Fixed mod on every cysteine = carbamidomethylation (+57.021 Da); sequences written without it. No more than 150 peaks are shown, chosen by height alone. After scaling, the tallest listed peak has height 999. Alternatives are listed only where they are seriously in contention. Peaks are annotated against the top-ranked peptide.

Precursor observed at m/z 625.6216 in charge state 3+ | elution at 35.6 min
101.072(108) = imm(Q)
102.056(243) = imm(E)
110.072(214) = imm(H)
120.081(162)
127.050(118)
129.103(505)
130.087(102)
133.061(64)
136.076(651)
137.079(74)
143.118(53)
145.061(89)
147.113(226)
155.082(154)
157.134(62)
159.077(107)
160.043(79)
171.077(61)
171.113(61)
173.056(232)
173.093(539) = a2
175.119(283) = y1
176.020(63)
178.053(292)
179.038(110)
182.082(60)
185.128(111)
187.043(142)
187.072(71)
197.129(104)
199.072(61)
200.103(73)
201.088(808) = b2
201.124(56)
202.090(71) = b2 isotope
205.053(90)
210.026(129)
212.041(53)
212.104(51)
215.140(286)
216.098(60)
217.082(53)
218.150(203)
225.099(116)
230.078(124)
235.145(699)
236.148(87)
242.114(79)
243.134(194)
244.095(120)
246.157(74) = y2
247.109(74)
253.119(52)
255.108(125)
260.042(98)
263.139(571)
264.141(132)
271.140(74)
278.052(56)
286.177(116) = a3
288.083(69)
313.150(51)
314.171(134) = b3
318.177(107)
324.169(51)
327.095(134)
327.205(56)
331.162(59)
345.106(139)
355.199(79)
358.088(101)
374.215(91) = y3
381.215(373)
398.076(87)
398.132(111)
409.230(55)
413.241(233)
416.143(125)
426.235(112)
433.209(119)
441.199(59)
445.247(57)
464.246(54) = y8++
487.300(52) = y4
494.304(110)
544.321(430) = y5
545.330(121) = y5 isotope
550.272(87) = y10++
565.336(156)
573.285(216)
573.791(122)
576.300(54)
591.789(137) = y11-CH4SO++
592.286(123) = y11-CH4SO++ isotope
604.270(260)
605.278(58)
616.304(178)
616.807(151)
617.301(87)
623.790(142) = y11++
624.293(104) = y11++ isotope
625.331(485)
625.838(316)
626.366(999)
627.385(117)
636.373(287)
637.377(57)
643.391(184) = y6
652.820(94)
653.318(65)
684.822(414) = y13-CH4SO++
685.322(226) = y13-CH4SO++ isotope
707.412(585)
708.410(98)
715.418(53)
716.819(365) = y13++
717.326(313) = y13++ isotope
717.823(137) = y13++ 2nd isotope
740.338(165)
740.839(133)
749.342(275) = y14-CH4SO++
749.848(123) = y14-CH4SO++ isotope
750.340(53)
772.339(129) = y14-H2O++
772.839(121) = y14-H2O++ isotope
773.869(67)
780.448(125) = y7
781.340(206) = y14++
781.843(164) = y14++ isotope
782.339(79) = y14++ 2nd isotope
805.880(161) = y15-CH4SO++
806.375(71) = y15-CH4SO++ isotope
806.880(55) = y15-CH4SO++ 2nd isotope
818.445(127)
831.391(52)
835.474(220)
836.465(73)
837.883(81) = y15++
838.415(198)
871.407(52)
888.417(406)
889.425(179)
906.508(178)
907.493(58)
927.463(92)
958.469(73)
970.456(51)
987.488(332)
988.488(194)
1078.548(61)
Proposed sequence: AEIEGEM(+15.99)GDM(+15.99)HVGLQAR
Reliability: 99%
Molecular formula: C75H123N23O29S2
Matched intensity: 30%
Backbone bonds with an ion: 13 of 16
Observed mass: 1873.843 Da

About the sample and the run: Protein digestion was performed with trypsin. Instrument = Q Exactive; fragmentation = HCD.